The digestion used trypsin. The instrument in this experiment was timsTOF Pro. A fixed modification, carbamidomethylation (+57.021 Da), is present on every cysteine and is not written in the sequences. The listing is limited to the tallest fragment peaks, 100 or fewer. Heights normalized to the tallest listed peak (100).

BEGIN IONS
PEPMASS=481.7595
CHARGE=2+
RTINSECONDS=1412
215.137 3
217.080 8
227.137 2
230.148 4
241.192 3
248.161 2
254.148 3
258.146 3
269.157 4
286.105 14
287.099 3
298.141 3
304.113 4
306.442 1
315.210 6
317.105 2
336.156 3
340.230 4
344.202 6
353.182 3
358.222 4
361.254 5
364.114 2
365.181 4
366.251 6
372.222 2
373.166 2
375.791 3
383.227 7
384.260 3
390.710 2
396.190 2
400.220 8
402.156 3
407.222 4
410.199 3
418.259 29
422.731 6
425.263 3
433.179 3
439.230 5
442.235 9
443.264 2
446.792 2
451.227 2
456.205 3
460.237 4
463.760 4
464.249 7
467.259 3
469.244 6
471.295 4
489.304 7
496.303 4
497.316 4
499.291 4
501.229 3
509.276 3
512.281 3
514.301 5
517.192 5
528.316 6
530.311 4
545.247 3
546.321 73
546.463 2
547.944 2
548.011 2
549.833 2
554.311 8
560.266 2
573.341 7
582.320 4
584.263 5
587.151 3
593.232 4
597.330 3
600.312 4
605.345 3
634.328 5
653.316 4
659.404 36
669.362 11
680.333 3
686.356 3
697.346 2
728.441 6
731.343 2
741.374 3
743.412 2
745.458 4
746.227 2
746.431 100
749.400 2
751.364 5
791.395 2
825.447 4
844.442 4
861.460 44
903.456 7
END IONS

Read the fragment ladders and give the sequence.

Precursor record: m/z 481.7595 | charge 2+ | neutral mass 961.504 Da.

In the y series, reading runs from the C-terminus and begins at water plus a proton (19.018):
y2 248.161: +229.143 = a gap that could be K + T
y4 418.259: +170.098 = a gap that could be A + V, or G + L/I
y5 489.304: +71.045 = A
y6 546.321: +57.017 = G
y7 659.404: +113.083 = L/I
y8 746.431: +87.027 = S
y9 861.460: +115.029 = D
End of the y ladder to MH+: 101.05 = T

With a proton (1.007) as the starting point, the b ladder from the N-terminus reads:
b2 217.080: +216.073 = a gap that could be D + T, or E + S
b3 304.113: +87.033 = S
b(n) 545.247: +241.134 = a gap that could be L/I + Q

These steps get as far as TDSLGA[170.098][229.143], leaving the gaps open. Leu and Ile weigh the same, so both are written L.

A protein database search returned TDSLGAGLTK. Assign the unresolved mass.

GL accounts for the 170.098 gap (calc. 170.106).
TK accounts for the 229.143 gap (calc. 229.143).
Whole peptide: calculated 961.508 Da, measured 961.504.

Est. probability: 99%
Ions assigned: {"int(LT)": 215.14, "b2": 217.08, "y2-H2O": 230.15, "y2": 248.16, "b3-H2O": 286.11, "b3": 304.11, "int(DSLG)": 373.17, "y4": 418.26, "y9-NH3++": 422.73, "b5-H2O": 456.21, "y5-H2O": 471.30, "y5": 489.30, "y6-H2O": 528.32, "b6": 545.25, "y6": 546.32, "b7-H2O": 584.26, "y7": 659.40, "b8-H2O": 697.35, "y8-H2O": 728.44, "y8": 746.43, "y9-NH3": 844.44, "y9": 861.46}